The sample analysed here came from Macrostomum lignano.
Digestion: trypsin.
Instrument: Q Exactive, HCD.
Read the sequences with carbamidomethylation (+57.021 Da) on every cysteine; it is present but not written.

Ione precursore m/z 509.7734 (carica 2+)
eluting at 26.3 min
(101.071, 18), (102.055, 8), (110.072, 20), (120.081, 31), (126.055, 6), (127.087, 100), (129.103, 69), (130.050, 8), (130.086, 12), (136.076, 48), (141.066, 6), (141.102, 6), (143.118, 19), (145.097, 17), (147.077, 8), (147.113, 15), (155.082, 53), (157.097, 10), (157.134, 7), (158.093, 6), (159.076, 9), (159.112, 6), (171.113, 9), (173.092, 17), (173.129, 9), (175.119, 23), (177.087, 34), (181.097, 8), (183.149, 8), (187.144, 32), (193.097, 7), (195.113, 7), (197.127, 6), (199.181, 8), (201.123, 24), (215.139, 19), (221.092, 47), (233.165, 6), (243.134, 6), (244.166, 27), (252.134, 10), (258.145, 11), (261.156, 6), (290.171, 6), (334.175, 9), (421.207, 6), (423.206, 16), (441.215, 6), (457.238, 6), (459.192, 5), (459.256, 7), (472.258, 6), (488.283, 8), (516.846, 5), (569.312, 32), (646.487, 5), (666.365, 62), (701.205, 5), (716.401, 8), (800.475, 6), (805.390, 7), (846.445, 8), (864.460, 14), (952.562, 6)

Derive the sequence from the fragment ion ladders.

For precursor m/z 509.7734 and charge 2+: neutral mass 1017.532 Da.

y ions read from the C-terminal end; the starting point is water plus a proton (19.018):
y1 147.113: +128.095 = K
y2 244.166: +97.053 = P
y4 472.258: +228.092 = maybe D + L/I, or E + V, or M + P, or N + N; order not shown
y5 569.312: +97.054 = P
y6 666.365: +97.053 = P
y8 864.460: +198.095 = maybe P + T; order not shown
Delta mass, final y ion to intact peptide (MH+): 154.08 = maybe G + P; order not shown

b ions in order from the N-terminus, measured from a proton (1.007):
b2 155.082: +154.075 = maybe G + P; order not shown
b3 252.134: +97.052 = P

Joining the ladders at b 252.134 and y 666.365: 101.05 = T

What the steps support is <154.075>PTPP<228.092>PK; they leave the rest open.

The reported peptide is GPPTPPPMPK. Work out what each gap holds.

154.075 = GP (calculated 154.074)
228.092 = PM (calculated 228.093)
Total: 1017.532 Da calculated, 1017.532 Da from the precursor.

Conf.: almost certain, 99%
Ion assignments: a2 at 127.087; y1-H2O at 129.103; y6 at 666.365; b2 at 155.082; y5 at 569.312; y2 at 244.166; internal PPPM at 423.206; y1 at 147.113; y8 at 864.460; y1-NH3 at 130.086; b3 at 252.134; y4 at 472.258